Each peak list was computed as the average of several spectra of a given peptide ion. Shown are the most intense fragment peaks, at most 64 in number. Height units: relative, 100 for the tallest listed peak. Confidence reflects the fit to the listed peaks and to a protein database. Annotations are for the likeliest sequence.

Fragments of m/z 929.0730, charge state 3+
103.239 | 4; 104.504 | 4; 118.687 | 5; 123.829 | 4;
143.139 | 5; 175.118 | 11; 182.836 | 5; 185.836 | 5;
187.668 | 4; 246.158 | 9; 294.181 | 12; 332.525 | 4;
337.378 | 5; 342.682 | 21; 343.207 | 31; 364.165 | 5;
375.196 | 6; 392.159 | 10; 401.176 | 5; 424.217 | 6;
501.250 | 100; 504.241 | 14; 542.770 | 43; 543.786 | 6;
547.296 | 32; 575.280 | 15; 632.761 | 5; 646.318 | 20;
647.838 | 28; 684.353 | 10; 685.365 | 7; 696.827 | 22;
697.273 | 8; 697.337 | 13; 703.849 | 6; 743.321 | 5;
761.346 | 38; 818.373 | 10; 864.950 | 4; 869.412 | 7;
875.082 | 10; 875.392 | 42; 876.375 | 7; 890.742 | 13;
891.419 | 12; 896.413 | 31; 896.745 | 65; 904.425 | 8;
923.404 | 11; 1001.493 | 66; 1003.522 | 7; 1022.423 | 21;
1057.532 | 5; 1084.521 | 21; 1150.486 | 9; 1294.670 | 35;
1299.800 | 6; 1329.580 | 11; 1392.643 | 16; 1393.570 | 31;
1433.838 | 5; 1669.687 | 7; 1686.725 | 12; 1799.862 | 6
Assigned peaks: y1 (175.118) | b1 (246.158) | y6^2+ (342.682) | y3 (343.207) | b2 (375.196) | internal-PLT[Phospho] (392.159) | y7^2+ (424.217) | y9^2+ (501.250) | b3 (504.241) | y10-98^2+ (542.770) | y5 (547.296) | b4 (575.280) | b5 (646.318) | y12-98^2+ (647.838) | y6 (684.353) | y6 isotope (685.365) | y12^2+ (696.827) | y12^2+ isotope (697.337) | b6-18 (743.321) | b6 (761.346) | b7 (818.373) | b8 (875.392) | prec-98^3+ (896.413) | prec-98^3+ isotope (896.745) | y8 (904.425) | prec-17^3+ (923.404) | y9 (1001.493) | b9 (1022.423) | y10-98 (1084.521) | b10 (1150.486) | y12-98 (1294.670) | b12-64 (1329.580) | y12 (1392.643) | b12 (1393.570) | b15-98 (1686.725)
Peptide: [iTRAQ4plex]-TEEAADGGM[Oxidation]QNEPLT[Phospho]PGYHGFPAR
P(correct): 99%
Theoretical neutral mass: 2784.1973 Da
Share of listed intensity explained: 82%

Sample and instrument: Organism: Mus musculus. Fragmentation was carried out by HCD.